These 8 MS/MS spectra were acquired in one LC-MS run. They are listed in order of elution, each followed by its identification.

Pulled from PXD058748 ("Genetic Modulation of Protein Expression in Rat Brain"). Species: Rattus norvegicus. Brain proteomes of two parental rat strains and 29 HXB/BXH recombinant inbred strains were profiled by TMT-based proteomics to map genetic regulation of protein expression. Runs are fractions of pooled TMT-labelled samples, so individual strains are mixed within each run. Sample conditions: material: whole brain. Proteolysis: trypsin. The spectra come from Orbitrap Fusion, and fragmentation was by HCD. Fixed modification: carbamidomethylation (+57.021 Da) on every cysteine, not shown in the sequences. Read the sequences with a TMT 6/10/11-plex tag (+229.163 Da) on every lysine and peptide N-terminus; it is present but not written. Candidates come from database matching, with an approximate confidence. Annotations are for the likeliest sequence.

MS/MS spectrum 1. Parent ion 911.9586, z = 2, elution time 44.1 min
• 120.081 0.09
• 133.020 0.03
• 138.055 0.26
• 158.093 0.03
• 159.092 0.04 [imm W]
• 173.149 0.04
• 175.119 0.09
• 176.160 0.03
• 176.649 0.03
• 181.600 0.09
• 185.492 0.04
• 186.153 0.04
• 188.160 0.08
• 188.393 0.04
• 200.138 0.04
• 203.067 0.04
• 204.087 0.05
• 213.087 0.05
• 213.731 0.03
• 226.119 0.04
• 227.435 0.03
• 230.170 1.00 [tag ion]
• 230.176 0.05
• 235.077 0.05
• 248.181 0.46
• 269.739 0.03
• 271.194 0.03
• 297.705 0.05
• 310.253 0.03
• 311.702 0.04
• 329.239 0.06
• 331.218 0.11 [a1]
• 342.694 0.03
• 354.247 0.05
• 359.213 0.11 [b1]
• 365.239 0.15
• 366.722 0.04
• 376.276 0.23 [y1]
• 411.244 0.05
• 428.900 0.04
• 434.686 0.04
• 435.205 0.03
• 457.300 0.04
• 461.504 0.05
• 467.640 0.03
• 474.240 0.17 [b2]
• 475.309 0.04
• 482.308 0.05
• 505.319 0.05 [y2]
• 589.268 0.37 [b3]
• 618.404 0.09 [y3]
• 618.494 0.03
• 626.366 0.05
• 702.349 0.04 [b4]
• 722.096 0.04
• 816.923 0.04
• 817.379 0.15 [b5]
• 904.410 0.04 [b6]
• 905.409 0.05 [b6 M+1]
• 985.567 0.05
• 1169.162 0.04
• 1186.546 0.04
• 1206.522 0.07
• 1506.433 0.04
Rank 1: EDDLDSWDLEK
Confidence: 99%
Not ruled out: nothing close
Mods: only the fixed ones | Neutral mass: 1821.903 Da | Order not fixed by the main ion series: W7-D8

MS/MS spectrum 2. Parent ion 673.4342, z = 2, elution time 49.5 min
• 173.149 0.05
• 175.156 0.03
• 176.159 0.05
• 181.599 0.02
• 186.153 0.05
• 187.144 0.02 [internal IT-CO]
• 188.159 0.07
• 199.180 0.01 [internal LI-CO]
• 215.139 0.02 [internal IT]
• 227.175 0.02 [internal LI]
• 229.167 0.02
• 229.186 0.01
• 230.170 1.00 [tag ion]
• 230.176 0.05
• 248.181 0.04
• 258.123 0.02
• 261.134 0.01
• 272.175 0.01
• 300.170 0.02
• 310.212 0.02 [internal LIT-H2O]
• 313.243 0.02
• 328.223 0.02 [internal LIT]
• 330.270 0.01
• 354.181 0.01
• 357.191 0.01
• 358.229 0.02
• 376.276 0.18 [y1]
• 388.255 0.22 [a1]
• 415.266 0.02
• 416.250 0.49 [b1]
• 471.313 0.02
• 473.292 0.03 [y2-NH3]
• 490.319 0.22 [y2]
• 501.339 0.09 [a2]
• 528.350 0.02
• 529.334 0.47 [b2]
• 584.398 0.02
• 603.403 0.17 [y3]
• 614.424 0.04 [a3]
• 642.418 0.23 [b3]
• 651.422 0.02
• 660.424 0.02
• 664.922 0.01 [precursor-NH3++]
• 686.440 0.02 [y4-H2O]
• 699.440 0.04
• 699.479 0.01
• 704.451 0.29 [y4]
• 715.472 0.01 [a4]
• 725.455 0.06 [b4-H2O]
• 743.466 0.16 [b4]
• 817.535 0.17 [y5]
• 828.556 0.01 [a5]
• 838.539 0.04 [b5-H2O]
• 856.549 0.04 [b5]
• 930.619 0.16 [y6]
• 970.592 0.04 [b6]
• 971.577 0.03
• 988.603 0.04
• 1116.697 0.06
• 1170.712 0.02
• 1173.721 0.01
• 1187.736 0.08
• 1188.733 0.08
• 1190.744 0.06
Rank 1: WLITLNK
Confidence: 99%
Not ruled out: nothing close
Mods: only the fixed ones | Neutral mass: 1344.854 Da | Order not fixed by the main ion series: none

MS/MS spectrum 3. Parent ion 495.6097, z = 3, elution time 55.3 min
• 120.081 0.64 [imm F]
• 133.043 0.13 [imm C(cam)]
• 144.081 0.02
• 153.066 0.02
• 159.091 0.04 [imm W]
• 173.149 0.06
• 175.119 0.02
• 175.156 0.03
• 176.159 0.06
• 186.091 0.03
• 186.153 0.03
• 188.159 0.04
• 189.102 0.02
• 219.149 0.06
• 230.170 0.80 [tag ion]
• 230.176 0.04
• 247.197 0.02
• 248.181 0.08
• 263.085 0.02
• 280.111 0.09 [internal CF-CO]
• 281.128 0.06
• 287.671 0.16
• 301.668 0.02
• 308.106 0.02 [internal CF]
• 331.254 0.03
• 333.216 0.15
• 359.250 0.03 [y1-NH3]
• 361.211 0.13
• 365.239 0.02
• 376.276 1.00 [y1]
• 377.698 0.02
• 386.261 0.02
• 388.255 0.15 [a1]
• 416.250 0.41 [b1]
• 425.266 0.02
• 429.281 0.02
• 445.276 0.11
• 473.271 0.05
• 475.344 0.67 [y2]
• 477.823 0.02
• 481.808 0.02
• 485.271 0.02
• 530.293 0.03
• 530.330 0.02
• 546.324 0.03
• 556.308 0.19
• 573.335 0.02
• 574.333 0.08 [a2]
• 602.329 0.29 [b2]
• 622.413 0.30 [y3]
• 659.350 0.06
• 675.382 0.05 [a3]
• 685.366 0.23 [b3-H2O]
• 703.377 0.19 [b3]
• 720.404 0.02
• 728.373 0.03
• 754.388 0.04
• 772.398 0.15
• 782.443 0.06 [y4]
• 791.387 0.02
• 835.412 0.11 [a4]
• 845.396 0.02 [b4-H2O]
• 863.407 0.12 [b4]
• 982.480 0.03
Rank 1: WWTCFVK
Confidence: 99%
Not ruled out: nothing close
Mods: only the fixed ones | Neutral mass: 1483.807 Da | Order not fixed by the main ion series: none

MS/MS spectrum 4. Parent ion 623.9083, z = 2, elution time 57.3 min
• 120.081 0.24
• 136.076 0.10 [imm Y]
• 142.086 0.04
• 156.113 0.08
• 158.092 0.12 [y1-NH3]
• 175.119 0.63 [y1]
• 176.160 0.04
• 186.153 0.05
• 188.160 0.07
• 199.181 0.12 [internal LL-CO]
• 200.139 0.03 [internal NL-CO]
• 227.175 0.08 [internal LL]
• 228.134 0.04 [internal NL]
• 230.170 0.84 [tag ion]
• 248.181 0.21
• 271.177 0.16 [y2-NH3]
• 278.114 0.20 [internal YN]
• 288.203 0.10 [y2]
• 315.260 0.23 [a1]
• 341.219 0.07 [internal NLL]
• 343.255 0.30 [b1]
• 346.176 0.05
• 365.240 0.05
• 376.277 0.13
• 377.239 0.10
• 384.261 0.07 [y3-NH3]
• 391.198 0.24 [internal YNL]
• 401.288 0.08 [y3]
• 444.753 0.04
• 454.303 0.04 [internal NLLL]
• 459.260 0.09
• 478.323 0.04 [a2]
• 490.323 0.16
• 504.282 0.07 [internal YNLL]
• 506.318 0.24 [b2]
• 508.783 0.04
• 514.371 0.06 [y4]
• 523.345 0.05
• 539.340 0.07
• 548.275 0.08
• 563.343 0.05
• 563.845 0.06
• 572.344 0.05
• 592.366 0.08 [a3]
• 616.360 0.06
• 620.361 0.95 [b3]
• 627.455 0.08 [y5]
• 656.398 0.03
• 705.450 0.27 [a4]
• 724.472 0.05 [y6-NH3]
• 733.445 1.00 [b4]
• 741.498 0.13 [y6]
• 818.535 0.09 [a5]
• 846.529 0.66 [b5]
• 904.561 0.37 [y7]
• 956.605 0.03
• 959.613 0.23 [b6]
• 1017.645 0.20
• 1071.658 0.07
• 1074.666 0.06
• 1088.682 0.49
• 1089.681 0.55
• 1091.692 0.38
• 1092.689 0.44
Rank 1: LYNLLLLR
Confidence: 99%
Not ruled out: nothing close
Mods: only the fixed ones | Neutral mass: 1245.802 Da | Order not fixed by the main ion series: none

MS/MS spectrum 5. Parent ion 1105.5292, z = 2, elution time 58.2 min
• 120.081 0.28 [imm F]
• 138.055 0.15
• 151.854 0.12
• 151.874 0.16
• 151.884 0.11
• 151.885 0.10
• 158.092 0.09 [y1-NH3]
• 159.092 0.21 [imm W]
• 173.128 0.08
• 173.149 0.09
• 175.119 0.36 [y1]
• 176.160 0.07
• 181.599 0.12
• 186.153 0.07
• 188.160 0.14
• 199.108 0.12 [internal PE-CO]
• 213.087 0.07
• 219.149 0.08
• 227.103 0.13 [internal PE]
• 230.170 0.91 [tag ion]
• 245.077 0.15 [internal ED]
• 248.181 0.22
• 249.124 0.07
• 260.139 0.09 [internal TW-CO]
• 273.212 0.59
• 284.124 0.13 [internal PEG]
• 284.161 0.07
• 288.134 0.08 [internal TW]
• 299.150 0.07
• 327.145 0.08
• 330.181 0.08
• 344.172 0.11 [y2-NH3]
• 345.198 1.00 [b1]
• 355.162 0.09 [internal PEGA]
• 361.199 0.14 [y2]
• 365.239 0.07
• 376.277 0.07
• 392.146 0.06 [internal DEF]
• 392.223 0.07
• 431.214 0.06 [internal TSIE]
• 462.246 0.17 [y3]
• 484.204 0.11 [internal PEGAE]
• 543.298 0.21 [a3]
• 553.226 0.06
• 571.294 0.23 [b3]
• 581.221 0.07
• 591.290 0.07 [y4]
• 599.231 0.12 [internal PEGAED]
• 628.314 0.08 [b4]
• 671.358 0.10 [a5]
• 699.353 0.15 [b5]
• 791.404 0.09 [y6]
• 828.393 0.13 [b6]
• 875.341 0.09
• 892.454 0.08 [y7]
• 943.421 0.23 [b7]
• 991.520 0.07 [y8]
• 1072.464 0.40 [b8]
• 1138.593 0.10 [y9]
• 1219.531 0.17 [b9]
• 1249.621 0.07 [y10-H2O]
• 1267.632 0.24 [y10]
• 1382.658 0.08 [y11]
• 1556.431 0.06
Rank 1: DPEGAEDEFVTSIETWR
Confidence: 99%
Not ruled out: nothing close
Mods: only the fixed ones | Neutral mass: 2209.044 Da | Order not fixed by the main ion series: P2-E3, S12-I13

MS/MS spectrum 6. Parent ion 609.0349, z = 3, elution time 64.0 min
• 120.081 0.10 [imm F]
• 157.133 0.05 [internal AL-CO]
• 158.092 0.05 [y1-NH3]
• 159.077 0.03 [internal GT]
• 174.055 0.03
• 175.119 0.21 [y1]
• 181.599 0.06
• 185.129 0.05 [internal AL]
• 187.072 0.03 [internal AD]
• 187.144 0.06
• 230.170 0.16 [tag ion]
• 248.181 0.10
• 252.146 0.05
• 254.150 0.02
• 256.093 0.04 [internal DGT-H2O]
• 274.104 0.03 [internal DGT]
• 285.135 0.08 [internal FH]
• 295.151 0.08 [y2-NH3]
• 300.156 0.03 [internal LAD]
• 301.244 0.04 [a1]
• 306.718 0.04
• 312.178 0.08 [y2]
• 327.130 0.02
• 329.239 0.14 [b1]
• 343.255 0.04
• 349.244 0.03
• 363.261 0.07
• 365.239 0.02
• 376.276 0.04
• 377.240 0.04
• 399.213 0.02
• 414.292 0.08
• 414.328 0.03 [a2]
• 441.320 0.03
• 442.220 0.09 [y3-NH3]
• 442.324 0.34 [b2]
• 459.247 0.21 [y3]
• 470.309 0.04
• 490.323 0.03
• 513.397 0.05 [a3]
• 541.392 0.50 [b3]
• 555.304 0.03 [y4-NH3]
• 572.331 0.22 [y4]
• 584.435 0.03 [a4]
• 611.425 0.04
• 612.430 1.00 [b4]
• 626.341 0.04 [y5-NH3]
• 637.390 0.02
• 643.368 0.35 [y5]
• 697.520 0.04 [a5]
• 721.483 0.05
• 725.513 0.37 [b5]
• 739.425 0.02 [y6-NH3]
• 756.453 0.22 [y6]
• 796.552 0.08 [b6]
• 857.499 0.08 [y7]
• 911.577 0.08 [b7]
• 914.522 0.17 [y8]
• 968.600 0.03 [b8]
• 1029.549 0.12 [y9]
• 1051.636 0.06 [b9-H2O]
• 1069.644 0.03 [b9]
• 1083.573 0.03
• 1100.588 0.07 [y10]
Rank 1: VLVALADGTLAIFHR
Confidence: 99%
Not ruled out: nothing close
Mods: only the fixed ones | Neutral mass: 1824.083 Da | Order not fixed by the main ion series: none

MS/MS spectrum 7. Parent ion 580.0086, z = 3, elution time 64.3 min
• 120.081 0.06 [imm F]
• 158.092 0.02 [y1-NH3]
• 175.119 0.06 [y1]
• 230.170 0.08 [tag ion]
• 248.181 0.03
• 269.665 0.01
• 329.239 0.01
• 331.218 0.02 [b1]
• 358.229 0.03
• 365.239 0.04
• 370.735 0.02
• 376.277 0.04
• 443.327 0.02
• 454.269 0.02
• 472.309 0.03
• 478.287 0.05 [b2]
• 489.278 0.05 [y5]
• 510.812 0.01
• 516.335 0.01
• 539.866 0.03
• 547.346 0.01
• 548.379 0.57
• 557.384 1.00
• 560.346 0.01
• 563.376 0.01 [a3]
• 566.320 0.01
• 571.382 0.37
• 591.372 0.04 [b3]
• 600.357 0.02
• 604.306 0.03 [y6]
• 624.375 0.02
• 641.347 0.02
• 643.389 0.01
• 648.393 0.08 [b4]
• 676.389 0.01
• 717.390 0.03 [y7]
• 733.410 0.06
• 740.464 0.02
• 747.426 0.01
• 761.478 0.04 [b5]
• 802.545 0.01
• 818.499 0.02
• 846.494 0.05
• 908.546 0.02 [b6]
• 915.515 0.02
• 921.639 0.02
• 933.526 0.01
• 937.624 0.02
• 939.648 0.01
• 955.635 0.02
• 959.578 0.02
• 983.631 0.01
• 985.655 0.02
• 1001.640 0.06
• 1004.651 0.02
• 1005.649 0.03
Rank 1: TFIGIFLIDGVTGR
Confidence: 90%
Not ruled out: nothing close
Mods: only the fixed ones | Neutral mass: 1737.004 Da | Order not fixed by the main ion series: G10-G13

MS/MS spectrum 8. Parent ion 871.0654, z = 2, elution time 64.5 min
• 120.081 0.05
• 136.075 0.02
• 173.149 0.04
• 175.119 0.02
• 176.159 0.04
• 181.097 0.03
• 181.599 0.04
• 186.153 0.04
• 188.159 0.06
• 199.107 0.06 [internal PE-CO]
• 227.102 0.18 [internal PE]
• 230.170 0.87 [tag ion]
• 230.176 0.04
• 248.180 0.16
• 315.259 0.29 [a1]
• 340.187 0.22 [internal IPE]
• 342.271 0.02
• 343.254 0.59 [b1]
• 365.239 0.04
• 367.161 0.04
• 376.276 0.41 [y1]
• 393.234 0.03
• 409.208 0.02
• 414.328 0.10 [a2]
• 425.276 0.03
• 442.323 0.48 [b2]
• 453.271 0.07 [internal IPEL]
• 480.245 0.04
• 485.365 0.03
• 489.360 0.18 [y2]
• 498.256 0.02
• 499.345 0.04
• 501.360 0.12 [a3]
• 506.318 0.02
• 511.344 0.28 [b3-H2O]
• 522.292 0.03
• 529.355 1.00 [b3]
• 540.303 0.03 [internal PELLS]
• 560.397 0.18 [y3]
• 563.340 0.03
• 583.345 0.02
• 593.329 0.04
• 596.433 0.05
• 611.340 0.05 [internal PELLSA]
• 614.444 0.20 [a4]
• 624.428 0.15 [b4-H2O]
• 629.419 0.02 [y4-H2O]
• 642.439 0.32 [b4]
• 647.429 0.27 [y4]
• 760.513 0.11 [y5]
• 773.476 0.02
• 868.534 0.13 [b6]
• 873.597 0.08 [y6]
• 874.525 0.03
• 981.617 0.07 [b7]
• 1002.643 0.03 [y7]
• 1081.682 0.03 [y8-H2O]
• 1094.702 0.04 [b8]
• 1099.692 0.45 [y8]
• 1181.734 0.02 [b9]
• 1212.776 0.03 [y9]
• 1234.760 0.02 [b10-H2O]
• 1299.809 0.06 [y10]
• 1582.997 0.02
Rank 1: LVSIPELLSAIK
Confidence: 99%
Not ruled out: nothing close
Mods: only the fixed ones | Neutral mass: 1740.116 Da | Order not fixed by the main ion series: none